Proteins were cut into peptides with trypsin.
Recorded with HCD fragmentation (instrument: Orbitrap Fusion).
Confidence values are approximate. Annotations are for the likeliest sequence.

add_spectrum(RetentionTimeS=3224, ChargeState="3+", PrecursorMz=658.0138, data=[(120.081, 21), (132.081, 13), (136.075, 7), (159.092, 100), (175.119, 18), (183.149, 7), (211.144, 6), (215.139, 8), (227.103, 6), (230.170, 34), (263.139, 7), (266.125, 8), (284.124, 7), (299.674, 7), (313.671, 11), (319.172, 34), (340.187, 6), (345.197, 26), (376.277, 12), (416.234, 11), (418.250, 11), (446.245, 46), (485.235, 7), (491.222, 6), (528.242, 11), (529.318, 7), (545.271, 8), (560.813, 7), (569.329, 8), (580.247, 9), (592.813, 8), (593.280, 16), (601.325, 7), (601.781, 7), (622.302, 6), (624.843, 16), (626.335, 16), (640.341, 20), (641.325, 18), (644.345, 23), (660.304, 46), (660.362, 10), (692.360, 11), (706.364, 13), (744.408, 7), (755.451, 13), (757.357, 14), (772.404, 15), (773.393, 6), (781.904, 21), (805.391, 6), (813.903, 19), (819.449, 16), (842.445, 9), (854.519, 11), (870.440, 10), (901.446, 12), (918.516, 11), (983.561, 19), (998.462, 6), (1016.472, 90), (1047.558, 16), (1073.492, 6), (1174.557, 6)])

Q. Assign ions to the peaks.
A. {"y2-H2O": 215.14, "whole tag": 230.17, "b8++": 592.81, "b3": 593.28, "y6": 660.36, "b10++": 692.36, "b4": 706.36, "b5-CH4SO": 755.45, "b12-NH3++": 805.39, "b12++": 813.90, "b5": 819.45, "b6-CH4SO": 854.52, "b13++": 870.44, "b6": 918.52, "b7-CH4SO": 983.56, "b7": 1047.56}

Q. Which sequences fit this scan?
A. (tmt)-SM(ox)ELLVEHQAQDILT - 98%

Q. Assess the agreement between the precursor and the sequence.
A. Theory gives m/z 658.0135; the error is then +0.5 ppm.

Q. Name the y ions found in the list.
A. y6.

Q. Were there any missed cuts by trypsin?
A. Count: 0.

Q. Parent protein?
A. 26S proteasome non-ATPase regulatory subunit 13 (Psmd13, B0BN93), residues 362 to 376.